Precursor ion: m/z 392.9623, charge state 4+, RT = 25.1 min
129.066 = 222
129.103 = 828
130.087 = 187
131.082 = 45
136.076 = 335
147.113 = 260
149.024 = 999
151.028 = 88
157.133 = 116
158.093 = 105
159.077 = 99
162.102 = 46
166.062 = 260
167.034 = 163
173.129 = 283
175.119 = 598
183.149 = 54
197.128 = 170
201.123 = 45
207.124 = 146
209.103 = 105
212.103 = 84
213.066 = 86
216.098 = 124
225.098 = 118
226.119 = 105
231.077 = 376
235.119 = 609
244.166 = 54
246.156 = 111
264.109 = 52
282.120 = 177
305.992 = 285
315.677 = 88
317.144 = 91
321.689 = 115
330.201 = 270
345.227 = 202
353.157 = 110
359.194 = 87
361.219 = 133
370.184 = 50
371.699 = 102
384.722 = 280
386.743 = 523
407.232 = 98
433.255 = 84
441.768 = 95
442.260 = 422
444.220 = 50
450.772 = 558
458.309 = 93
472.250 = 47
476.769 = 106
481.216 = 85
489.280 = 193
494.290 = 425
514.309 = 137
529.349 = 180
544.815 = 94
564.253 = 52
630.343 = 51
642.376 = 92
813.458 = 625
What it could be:
#1 GSHAQTSQIQSIRR (0.99)
Chemical formula: C63H109N25O22
Calculated monoisotopic mass: 1567.8179 Da
Error: +1.4 ppm
Intensity explained: 30%
Bonds covered: 8 of 13
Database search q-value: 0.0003
Protein: Beta-crystallin A3 (CRYBA1, P05813)
Precursor neutral mass: 1567.820 Da
Cleavage: one end was not made by the enzyme
Residues the ladder does not order: G1-H3, Q10-R13
Assigned peaks: y1-NH3 = 158.093, y1 = 175.119, b3-H2O = 264.109, b3 = 282.120, int(QTS) = 317.144, y5-NH3(2+) = 321.689, y5(2+) = 330.201, b4 = 353.157, y6(2+) = 386.743, y7-H2O(2+) = 441.768, y7-NH3(2+) = 442.260, y7(2+) = 450.772, b5 = 481.216, y8(2+) = 494.290, y4-NH3 = 514.309, y9(2+) = 544.815, b6-H2O = 564.253

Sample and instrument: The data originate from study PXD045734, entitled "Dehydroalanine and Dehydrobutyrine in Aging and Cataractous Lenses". The analysed material came from Homo sapiens. The sample: material: lens fiber cells; extract: urea-insoluble fraction; lens region: cortex. Proteins were subjected to digestion with trypsin. Setup: Q Exactive, HCD.